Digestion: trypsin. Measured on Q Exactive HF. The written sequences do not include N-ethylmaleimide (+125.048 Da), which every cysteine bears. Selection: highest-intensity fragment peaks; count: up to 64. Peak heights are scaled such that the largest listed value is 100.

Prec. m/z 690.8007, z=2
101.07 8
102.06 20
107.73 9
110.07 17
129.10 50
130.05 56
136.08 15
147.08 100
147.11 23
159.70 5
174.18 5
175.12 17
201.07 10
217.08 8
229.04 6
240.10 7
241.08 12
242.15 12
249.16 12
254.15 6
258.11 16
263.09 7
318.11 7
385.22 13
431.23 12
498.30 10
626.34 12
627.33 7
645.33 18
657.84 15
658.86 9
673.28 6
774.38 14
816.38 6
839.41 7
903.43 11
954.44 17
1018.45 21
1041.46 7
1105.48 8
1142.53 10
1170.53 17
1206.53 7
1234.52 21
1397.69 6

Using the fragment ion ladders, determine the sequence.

From precursor m/z 690.8007 and charge 2+, the neutral mass comes to 1379.587 Da.

b series, read from the N-terminus, beginning at a proton (1.007):
b ion 385.22: +384.21 = an unresolved gap
b ion 498.30: +113.08 = L/I
b ion 645.33: +147.03 = M(+15.99)
b ion 774.38: +129.05 = E
b ion 903.43: +129.05 = E
b ion 1018.45: +115.02 = D
b ion 1105.48: +87.03 = S
b ion 1234.52: +129.04 = E
Last b ion to whole peptide (MH+, less water): 128.06 = Q

Putting the steps together: [gap 384.21]LM(+15.99)EEDSEQ. This is not a full sequence. Each L may be isoleucine.

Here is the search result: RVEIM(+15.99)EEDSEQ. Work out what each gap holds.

384.21 Da is RVE, whose residues add up to 384.212.
The whole peptide comes to 1379.587 Da, against 1379.587 measured.

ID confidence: 99%
Labelled peaks:
  147.08 y1
  385.22 b3
  498.30 b4
  645.33 b5
  774.38 b6
  903.43 b7
  1018.45 b8
  1105.48 b9
  1234.52 b10
  130.05 y1-NH3
  258.11 y2-H2O
  627.33 b5-H2O
  954.44 b8-CH4SO
  1170.53 b10-CH4SO
  1206.53 a10
  217.08 internal-SE
  101.07 immonium Q
  102.06 immonium E